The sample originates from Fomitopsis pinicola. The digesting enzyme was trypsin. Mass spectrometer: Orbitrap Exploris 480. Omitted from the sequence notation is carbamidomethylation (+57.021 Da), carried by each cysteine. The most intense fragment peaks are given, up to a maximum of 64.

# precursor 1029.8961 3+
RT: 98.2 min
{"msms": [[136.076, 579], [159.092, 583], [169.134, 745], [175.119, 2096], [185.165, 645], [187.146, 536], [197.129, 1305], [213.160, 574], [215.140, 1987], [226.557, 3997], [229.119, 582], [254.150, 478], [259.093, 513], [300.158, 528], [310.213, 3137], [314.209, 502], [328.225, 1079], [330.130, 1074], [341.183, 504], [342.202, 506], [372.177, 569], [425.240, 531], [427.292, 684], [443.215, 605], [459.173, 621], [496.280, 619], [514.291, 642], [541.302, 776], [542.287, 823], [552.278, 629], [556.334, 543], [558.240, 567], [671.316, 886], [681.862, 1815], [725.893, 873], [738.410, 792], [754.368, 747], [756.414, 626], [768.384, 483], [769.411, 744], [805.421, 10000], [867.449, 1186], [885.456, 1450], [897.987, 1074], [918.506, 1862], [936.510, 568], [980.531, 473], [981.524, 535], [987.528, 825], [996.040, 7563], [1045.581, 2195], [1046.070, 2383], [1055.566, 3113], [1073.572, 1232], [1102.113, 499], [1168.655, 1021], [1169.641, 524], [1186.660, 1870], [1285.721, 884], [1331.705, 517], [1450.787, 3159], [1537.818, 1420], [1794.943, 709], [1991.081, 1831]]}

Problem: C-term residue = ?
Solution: Arginine, written R.

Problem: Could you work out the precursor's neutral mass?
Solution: From (m/z − 1.00728) × 3 we get 3086.666 Da.

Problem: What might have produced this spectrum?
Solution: LTIVEAEEIVPVGSLSPNAIHIPGVYVDR [99%]

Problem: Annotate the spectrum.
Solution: [(136.076, "immonium Y"), (175.119, "y1+"), (185.165, "internal-IV-CO"), (187.146, "a2+"), (197.129, "b2-H2O+"), (213.160, "internal-IV"), (215.140, "b2+"), (229.119, "internal-VE"), (254.150, "internal-PVG"), (259.093, "internal-EE"), (300.158, "internal-VEA"), (310.213, "b3-H2O+"), (314.209, "internal-TIV"), (328.225, "b3+"), (330.130, "internal-EAE"), (341.183, "internal-PVGS"), (342.202, "internal-IVE"), (372.177, "internal-EEI"), (427.292, "b4+"), (443.215, "internal-AEEI"), (459.173, "internal-EAEE"), (541.302, "internal-PVGSLS"), (552.278, "y4+"), (556.334, "b5+"), (725.893, "y13++"), (738.410, "b7-H2O+"), (756.414, "b7+"), (769.411, "y14++"), (805.421, "y7+"), (867.449, "b8-H2O+"), (885.456, "b8+"), (897.987, "y17++"), (918.506, "y8+"), (980.531, "b9-H2O+"), (987.528, "y19-NH3++"), (996.040, "y19++"), (1045.581, "y20++"), (1055.566, "y9+"), (1102.113, "y21++"), (1168.655, "y10+"), (1450.787, "y13+"), (1537.818, "y14+"), (1794.943, "y17+"), (1991.081, "y19+")]

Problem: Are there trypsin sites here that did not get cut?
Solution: None.

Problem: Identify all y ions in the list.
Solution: y1, y4, y7, y8, y9, y10, y13, y14, y17, y19, y20 and y21.